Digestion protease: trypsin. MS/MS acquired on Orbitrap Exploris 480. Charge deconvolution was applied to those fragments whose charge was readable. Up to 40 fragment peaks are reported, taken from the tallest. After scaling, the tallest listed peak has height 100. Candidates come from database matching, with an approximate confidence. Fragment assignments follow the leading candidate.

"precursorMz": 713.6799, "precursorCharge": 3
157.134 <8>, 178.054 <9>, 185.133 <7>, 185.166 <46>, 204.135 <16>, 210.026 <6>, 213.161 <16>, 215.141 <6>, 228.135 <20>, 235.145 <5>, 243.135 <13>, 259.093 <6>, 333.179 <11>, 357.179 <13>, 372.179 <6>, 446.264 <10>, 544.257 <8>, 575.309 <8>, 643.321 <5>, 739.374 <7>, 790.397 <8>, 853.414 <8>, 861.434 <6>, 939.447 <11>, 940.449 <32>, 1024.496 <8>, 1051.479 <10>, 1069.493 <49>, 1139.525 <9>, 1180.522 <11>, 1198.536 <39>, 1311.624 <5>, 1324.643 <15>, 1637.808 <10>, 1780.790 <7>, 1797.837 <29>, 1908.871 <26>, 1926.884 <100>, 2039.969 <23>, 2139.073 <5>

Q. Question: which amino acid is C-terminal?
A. K, that is, lysine.

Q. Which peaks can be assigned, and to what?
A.
mz,ion
1926.884,y15
185.166,a2
1797.837,y14
1908.871,y15-18
2039.969,y16
213.161,b2
1324.643,y10
243.135,int(IE)
1637.808,y13
1139.525,y9
544.257,y4
1024.496,y8
790.397,y6
861.434,y7
215.141,int(IE-28)
643.321,y5

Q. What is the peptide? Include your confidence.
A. VIEC[Carbamidomethyl]DVVK[Carbamidomethyl]DYAFVHMEK (fairly confident, 90%)